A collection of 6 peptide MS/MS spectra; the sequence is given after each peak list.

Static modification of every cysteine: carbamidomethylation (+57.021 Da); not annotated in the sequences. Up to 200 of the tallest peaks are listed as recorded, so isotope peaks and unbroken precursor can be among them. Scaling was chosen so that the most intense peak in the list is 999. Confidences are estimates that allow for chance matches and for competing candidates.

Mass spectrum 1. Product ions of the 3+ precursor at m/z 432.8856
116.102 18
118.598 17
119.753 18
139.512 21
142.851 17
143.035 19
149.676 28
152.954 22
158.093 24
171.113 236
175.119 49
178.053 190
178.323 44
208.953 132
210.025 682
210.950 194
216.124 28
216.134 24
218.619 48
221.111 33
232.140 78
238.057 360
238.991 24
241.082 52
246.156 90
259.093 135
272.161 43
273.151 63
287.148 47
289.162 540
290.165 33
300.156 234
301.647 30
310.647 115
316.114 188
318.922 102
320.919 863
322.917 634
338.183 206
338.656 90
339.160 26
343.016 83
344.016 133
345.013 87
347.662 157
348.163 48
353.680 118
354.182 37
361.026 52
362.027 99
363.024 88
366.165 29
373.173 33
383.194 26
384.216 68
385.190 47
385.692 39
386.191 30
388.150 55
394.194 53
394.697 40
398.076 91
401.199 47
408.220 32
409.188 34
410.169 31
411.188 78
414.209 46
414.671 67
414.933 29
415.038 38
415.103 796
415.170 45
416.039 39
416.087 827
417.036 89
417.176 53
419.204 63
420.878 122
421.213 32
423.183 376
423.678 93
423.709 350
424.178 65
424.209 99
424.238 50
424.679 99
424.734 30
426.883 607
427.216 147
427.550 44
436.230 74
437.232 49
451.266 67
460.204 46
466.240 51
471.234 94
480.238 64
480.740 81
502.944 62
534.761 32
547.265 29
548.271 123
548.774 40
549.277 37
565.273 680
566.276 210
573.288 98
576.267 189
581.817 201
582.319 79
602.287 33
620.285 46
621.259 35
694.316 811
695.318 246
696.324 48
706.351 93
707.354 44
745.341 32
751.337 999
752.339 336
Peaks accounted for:
175.119 → y1
338.183 → y2
451.266 → y3
216.134 → b2
460.204 → b4
573.288 → b5
287.148 → b5 2+
745.341 → b7
373.173 → b7 2+
480.238 → b9 2+
158.093 → y1-NH3
706.351 → y6-H2O
353.680 → y6-H2O 2+
471.234 → b9-H2O 2+
426.883 → precursor-H2O 3+
354.182 → y6-H2O 2+ isotope
427.216 → precursor-H2O 3+ isotope
427.550 → precursor-H2O 3+ 2nd isotope
707.354 → y6-H2O isotope
Hits:
#1 SKDEIGDTIYR, probability 90%
Precursor error: -0.6 ppm | Intensity explained: 11% | Backbone bonds with an ion: 7 of 10

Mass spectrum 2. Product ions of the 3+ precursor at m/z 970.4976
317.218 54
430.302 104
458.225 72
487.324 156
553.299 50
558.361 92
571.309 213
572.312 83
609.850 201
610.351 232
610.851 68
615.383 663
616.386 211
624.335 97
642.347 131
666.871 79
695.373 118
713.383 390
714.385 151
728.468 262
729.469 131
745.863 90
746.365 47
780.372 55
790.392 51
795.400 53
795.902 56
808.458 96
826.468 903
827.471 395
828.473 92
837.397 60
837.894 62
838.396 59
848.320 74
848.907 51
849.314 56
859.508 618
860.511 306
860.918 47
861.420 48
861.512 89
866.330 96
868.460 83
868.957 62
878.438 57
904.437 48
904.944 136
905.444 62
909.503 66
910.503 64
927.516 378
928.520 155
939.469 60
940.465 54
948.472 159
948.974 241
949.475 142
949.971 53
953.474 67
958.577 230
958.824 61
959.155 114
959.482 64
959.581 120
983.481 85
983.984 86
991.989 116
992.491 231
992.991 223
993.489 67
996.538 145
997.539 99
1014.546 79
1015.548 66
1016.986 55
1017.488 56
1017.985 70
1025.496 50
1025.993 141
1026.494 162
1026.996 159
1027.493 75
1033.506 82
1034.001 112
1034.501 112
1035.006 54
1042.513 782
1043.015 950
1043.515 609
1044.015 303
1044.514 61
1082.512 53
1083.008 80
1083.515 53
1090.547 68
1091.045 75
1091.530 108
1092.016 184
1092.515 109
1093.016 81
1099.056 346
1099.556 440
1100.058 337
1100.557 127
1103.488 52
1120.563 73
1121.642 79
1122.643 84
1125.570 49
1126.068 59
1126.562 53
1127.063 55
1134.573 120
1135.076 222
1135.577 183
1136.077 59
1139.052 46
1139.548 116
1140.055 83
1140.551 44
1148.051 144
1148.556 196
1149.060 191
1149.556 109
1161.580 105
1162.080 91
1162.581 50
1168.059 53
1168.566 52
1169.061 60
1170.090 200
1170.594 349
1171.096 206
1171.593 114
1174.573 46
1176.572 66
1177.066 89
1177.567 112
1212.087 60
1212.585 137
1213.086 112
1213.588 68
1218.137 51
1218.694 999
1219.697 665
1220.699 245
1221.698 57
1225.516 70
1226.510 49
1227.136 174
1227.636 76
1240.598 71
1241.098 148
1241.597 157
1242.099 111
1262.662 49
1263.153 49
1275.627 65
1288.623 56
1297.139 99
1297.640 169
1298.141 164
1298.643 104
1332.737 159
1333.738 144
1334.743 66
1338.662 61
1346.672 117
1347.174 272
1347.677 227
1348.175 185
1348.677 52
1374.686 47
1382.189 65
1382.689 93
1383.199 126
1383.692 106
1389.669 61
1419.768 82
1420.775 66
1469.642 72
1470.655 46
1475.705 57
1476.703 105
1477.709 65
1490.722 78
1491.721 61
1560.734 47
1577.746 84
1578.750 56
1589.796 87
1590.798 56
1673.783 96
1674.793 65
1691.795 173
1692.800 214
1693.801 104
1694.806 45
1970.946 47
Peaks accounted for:
317.218 → y3
430.302 → y4
487.324 → y5
558.361 → y6
615.383 → y7
728.468 → y8
859.508 → y9
958.577 → y10
1121.642 → y11
1218.694 → y12
609.850 → y12 2+
1332.737 → y13
666.871 → y13 2+
1419.768 → y14
868.460 → y17 2+
948.472 → y18 2+
991.989 → y19 2+
1042.513 → y20 2+
1099.056 → y21 2+
1134.573 → y22 2+
1170.090 → y23 2+
458.225 → b5
571.309 → b6
642.347 → b7
713.383 → b8
826.468 → b9
927.516 → b10
1014.546 → b11
1174.573 → b12
1275.627 → b13
1389.669 → b14
1490.722 → b15
1577.746 → b16
1691.795 → b17
939.469 → y18-H2O 2+
983.481 → y19-NH3 2+
1033.506 → y20-H2O 2+
1090.547 → y21-NH3 2+
1125.570 → y22-H2O 2+
1161.580 → y23-NH3 2+
553.299 → b6-H2O
624.335 → b7-H2O
695.373 → b8-H2O
808.458 → b9-H2O
909.503 → b10-H2O
996.538 → b11-H2O
1560.734 → b16-NH3
1673.783 → b17-H2O
572.312 → b6 isotope
610.351 → y12 2+ isotope
610.851 → y12 2+ 2nd isotope
616.386 → y7 isotope
714.385 → b8 isotope
729.469 → y8 isotope
827.471 → b9 isotope
828.473 → b9 2nd isotope
860.511 → y9 isotope
861.512 → y9 2nd isotope
868.957 → y17 2+ isotope
910.503 → b10-H2O isotope
928.520 → b10 isotope
948.974 → y18 2+ isotope
949.475 → y18 2+ 2nd isotope
949.971 → y18 2+ 3rd isotope
983.984 → y19-NH3 2+ isotope
992.491 → y19 2+ isotope
992.991 → y19 2+ 2nd isotope
993.489 → y19 2+ 3rd isotope
997.539 → b11-H2O isotope
1015.548 → b11 isotope
1034.001 → y20-H2O 2+ isotope
1034.501 → y20-H2O 2+ 2nd isotope
1035.006 → y20-H2O 2+ 3rd isotope
1043.015 → y20 2+ isotope
1043.515 → y20 2+ 2nd isotope
1044.015 → y20 2+ 3rd isotope
1091.045 → y21-NH3 2+ isotope
1099.556 → y21 2+ isotope
1100.058 → y21 2+ 2nd isotope
1100.557 → y21 2+ 3rd isotope
1122.643 → y11 isotope
1126.068 → y22-H2O 2+ isotope
1126.562 → y22-H2O 2+ 2nd isotope
1127.063 → y22-H2O 2+ 3rd isotope
1135.076 → y22 2+ isotope
1135.577 → y22 2+ 2nd isotope
1136.077 → y22 2+ 3rd isotope
1162.080 → y23-NH3 2+ isotope
1162.581 → y23-NH3 2+ 2nd isotope
1170.594 → y23 2+ isotope
1171.096 → y23 2+ 2nd isotope
1171.593 → y23 2+ 3rd isotope
1219.697 → y12 isotope
1220.699 → y12 2nd isotope
1221.698 → y12 3rd isotope
1333.738 → y13 isotope
1334.743 → y13 2nd isotope
1420.775 → y14 isotope
1491.721 → b15 isotope
1578.750 → b16 isotope
1674.793 → b17-H2O isotope
1692.800 → b17 isotope
1693.801 → b17 2nd isotope
1694.806 → b17 3rd isotope
Hits:
#1 TGDIAIAAITSCTNTSNPYVMLGAGLVAK, probability 99%
Precursor error: +1.2 ppm | Intensity explained: 69% | Backbone bonds with an ion: 22 of 28 | Protein: Aconitate hydratase A (acnA, P63433) | Organism: Staphylococcus aureus

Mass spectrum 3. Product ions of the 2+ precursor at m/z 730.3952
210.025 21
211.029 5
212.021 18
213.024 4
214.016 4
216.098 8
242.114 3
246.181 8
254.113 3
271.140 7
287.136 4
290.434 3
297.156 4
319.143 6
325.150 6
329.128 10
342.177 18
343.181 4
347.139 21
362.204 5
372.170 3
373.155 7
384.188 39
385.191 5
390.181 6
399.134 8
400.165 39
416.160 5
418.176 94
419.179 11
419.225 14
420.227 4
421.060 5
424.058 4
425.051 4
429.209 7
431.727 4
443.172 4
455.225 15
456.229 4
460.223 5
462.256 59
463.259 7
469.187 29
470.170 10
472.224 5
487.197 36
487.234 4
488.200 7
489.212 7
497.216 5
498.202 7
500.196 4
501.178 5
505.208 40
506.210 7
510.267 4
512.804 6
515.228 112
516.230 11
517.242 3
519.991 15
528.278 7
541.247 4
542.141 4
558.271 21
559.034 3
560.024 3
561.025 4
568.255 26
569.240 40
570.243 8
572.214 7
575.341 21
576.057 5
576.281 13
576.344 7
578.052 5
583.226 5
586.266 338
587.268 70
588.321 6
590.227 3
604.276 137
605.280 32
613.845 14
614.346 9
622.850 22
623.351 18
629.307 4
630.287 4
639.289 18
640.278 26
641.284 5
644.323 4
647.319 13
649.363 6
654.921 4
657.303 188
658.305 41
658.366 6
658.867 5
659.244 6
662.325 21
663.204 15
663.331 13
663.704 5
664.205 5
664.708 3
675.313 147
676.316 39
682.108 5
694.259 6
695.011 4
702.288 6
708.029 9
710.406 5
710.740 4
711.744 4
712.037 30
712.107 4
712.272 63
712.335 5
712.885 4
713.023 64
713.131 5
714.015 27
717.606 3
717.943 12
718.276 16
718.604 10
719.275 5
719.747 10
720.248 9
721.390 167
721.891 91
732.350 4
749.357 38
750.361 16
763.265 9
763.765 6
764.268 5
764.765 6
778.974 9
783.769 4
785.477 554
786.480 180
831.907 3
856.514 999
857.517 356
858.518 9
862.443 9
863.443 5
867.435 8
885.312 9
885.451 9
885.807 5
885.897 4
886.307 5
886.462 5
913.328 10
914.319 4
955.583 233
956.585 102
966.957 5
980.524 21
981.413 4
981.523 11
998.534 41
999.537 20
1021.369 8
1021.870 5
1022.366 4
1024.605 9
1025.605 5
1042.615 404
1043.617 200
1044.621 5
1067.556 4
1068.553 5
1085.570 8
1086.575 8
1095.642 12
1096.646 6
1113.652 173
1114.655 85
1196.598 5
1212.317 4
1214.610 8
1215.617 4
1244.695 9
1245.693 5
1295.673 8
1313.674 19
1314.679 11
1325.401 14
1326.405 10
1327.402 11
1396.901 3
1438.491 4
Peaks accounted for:
246.181 → y2
462.256 → y4
575.341 → y5
785.477 → y7
856.514 → y8
955.583 → y9
1042.615 → y10
1113.652 → y11
1244.695 → y12
622.850 → y12 2+
658.366 → y13 2+
216.098 → b3
347.139 → b4
418.176 → b5
505.208 → b6
604.276 → b7
675.313 → b8
885.451 → b10
998.534 → b11
1085.570 → b12
1214.610 → b13
1313.674 → b14
1024.605 → y10-H2O
512.804 → y10-H2O 2+
1095.642 → y11-H2O
613.845 → y12-H2O 2+
649.363 → y13-H2O 2+
329.128 → b4-H2O
400.165 → b5-H2O
487.197 → b6-H2O
586.266 → b7-H2O
657.303 → b8-H2O
867.435 → b10-H2O
980.524 → b11-H2O
1067.556 → b12-H2O
1196.598 → b13-H2O
1295.673 → b14-H2O
319.143 → a4
390.181 → a5
576.281 → a7
647.319 → a8
721.390 → precursor-H2O 2+
419.179 → b5 isotope
463.259 → y4 isotope
488.200 → b6-H2O isotope
506.210 → b6 isotope
576.344 → y5 isotope
587.268 → b7-H2O isotope
605.280 → b7 isotope
614.346 → y12-H2O 2+ isotope
623.351 → y12 2+ isotope
658.305 → b8-H2O isotope
658.867 → y13 2+ isotope
676.316 → b8 isotope
721.891 → precursor-H2O 2+ isotope
786.480 → y7 isotope
857.517 → y8 isotope
858.518 → y8 2nd isotope
956.585 → y9 isotope
981.523 → b11-H2O isotope
999.537 → b11 isotope
1025.605 → y10-H2O isotope
1043.617 → y10 isotope
1044.621 → y10 2nd isotope
1068.553 → b12-H2O isotope
1086.575 → b12 isotope
1096.646 → y11-H2O isotope
1114.655 → y11 isotope
1215.617 → b13 isotope
1245.693 → y12 isotope
1314.679 → b14 isotope
Hits:
#1 SGAMASVAPIISEVK, probability 99%
Precursor error: +0.4 ppm | Intensity explained: 80% | Backbone bonds with an ion: 12 of 14 | Protein: Phosphoribosylformylglycinamidine synthase subunit PurQ (purQ, P65904) | Organism: Staphylococcus aureus

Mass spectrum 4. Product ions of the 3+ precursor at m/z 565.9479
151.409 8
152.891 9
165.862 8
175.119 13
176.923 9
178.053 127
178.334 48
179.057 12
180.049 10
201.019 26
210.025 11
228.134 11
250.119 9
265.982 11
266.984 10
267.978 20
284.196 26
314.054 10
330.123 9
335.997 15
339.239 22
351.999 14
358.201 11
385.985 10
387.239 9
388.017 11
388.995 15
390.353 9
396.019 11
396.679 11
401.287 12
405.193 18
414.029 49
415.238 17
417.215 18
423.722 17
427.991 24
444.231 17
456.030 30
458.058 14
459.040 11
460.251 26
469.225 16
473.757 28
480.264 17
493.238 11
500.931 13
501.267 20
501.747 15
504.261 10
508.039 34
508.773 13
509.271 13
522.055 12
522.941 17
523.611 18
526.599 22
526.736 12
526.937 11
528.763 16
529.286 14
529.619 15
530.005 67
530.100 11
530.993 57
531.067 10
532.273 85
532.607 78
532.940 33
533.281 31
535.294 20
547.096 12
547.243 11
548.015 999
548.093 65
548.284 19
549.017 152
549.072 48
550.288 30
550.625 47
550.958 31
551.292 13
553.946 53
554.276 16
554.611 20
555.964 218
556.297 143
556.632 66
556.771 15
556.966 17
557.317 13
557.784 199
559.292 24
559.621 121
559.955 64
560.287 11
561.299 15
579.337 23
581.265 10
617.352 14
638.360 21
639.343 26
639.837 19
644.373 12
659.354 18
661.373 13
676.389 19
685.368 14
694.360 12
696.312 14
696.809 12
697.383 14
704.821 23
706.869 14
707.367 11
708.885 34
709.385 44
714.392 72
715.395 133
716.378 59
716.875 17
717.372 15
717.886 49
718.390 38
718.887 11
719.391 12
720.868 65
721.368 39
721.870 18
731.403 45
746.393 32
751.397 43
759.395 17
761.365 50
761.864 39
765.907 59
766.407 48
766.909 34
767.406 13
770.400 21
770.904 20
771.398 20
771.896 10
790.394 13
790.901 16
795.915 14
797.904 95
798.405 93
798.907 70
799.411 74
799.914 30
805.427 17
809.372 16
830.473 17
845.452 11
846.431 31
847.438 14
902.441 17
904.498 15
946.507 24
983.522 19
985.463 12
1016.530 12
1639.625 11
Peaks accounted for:
175.119 → y1
401.287 → y3
644.373 → y5
759.395 → y6
444.231 → y7 2+
501.747 → y8 2+
581.265 → b5
694.360 → b6
809.372 → b7
405.193 → b7 2+
469.225 → b8 2+
526.736 → b9 2+
704.821 → b12 2+
761.365 → b13 2+
985.463 → y8-NH3
493.238 → y8-NH3 2+
396.679 → b7-NH3 2+
696.312 → b12-NH3 2+
696.809 → b12-NH3 2+ isotope
761.864 → b13 2+ isotope
Hits:
#1 SHLNELDQDDQLIR, probability 90%
Precursor error: -0.3 ppm | Intensity explained: 6% | Backbone bonds with an ion: 8 of 13

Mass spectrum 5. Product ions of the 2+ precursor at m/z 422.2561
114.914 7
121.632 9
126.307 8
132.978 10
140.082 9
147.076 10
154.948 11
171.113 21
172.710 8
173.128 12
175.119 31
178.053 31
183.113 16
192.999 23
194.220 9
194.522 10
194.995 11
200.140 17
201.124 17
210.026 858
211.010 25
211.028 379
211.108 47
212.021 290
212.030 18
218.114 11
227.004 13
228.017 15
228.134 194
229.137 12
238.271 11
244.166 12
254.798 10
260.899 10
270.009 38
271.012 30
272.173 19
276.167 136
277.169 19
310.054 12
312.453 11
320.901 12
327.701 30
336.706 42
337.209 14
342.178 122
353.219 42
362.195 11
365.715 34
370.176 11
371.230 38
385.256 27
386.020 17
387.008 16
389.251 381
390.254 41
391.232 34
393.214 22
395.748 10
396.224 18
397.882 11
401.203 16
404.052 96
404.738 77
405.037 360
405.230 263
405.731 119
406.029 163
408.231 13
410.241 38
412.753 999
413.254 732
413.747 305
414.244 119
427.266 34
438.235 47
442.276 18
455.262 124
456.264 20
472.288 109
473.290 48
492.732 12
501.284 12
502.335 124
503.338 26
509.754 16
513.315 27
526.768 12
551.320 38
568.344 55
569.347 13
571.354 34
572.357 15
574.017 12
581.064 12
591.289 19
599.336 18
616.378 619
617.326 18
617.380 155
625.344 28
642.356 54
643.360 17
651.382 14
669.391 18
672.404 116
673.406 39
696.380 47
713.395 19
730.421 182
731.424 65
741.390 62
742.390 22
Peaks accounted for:
175.119 → y1
276.167 → y2
389.251 → y3
502.335 → y4
616.378 → y5
730.421 → y6
365.715 → y6 2+
228.134 → b2
342.178 → b3
455.262 → b4
568.344 → b5
669.391 → b6
713.395 → y6-NH3
211.108 → b2-NH3
438.235 → b4-NH3
551.320 → b5-NH3
651.382 → b6-H2O
200.140 → a2
427.266 → a4
413.747 → precursor-NH3 2+
229.137 → b2 isotope
277.169 → y2 isotope
390.254 → y3 isotope
414.244 → precursor-NH3 2+ isotope
456.264 → b4 isotope
503.338 → y4 isotope
569.347 → b5 isotope
617.380 → y5 isotope
731.424 → y6 isotope
Hits:
#1 INNLLTR, probability 99%
Precursor error: +0.3 ppm | Intensity explained: 33% | Backbone bonds with an ion: 6 of 6 | Protein: Response regulator SaeR (saeR, Q99VR7) | Organism: Staphylococcus aureus

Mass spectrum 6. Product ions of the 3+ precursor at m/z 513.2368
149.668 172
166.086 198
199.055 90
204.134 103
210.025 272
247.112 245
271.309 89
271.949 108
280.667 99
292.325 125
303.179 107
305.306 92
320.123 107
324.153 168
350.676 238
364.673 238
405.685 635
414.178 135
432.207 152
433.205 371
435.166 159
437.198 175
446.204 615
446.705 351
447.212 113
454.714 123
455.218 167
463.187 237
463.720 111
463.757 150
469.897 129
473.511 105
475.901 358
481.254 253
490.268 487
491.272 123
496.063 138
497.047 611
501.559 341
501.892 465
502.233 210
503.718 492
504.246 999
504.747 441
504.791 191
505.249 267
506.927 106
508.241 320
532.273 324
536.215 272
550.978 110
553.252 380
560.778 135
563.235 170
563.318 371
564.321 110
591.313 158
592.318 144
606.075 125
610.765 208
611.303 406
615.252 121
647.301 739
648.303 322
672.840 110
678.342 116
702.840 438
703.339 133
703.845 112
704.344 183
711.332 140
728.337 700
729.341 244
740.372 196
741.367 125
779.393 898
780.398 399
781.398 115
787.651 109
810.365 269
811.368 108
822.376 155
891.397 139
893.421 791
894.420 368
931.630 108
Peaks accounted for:
433.205 → y4
532.273 → y5
647.301 → y6
324.153 → y6 2+
810.365 → y7
405.685 → y7 2+
615.252 → b6
728.337 → b7
364.673 → b7 2+
891.397 → b8
446.204 → b8 2+
503.718 → b9 2+
553.252 → b10 2+
610.765 → b11 2+
437.198 → b8-H2O 2+
446.705 → b8 2+ isotope
648.303 → y6 isotope
729.341 → b7 isotope
811.368 → y7 isotope
Hits:
#1 EGHGAYLYDVDGNK, probability 90%
Precursor error: +2.7 ppm | Intensity explained: 30% | Backbone bonds with an ion: 6 of 13 | Protein: Glutamate-1-semialdehyde 2,1-aminomutase 2 (hemL2, Q99T15) | Organism: Staphylococcus aureus

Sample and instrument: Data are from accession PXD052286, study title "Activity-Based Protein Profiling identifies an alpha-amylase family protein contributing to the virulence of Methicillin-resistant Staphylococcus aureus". Species: Staphylococcus aureus. Live cells labelled with biotinylated probes (2 µM) or DMSO, lysed in RIPA, streptavidin enrichment, on-bead trypsin digestion, C18 cleanup; nanoLC C18 60 min gradient, Orbitrap Exploris 480 DDA Top20; Proteome Discoverer 2.5. Sample details: strain: USA300 JE2; material: cells; medium: tryptic soy agar with 100 mM MgCl2; time: 24 h growth; extract: streptavidin enrichment of probe-labelled proteins. Enzyme used for proteolysis: trypsin. MS/MS fragmentation: CID.